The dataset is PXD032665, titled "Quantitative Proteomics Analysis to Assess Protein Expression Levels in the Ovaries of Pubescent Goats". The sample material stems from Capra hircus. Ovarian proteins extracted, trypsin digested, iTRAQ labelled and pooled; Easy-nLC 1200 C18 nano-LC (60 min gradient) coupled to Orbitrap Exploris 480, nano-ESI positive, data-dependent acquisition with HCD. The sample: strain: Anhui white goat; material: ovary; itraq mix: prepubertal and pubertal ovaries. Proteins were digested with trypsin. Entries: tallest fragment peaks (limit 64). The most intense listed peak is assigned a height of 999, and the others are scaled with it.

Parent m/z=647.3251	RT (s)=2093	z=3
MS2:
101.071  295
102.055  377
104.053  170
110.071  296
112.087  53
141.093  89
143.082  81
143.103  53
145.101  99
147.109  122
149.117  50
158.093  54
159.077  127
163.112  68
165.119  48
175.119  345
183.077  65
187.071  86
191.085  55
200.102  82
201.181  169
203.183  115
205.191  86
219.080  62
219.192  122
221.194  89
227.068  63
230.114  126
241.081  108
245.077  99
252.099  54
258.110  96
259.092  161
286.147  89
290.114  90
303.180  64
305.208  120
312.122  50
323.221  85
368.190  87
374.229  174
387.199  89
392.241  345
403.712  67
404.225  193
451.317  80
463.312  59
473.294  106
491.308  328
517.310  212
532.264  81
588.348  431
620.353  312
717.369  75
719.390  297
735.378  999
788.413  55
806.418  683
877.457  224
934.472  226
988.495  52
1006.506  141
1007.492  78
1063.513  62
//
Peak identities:
  175.119 y1+ +R
  303.180 y2+ +Q
  404.225 y3+ +T
  517.310 y4+ +L
  588.348 y5+ +A
  719.390 y6+ +M
  403.712 y7++ +S
  877.457 y8+ +A
  1006.506 y9+ +E
  392.241 b1+ +(itraq8)-S
  491.308 b2+ +V
  620.353 b3+ +E
  735.378 b4+ +D
  806.418 b5+ +A
  934.472 b6+ +Q
  1063.513 b7+ +E
  158.093 y1-NH3+
  286.147 y2-NH3+
  387.199 y3-NH3+
  988.495 y9-H2O+
  473.294 b2-H2O+
  717.369 b4-H2O+
  788.413 b5-H2O+
  463.312 a2+
  159.077 AS internal
  187.071 DA internal
  191.085 SM-CO internal
  200.102 AQ internal
  219.080 SM internal
  227.068 ED-H2O internal
  230.114 TQ internal
  245.077 ED internal
  258.110 QE internal
  101.071 Imm-Q
  102.055 Imm-E
  104.053 Imm-M
  112.087 Imm-R-NH3
Ranked matches:
1. (itraq8)-SVEDAQEASMALTQR	99%
PTMs: an iTRAQ 8-plex tag on the N-terminus
Elemental formula: C72[13C]7H134N23[15N]O30S
Share of listed intensity explained: 73%
Backbone bonds with an ion: 14 of 14
Neutral mass: 1938.953 Da
Order taken from the database: none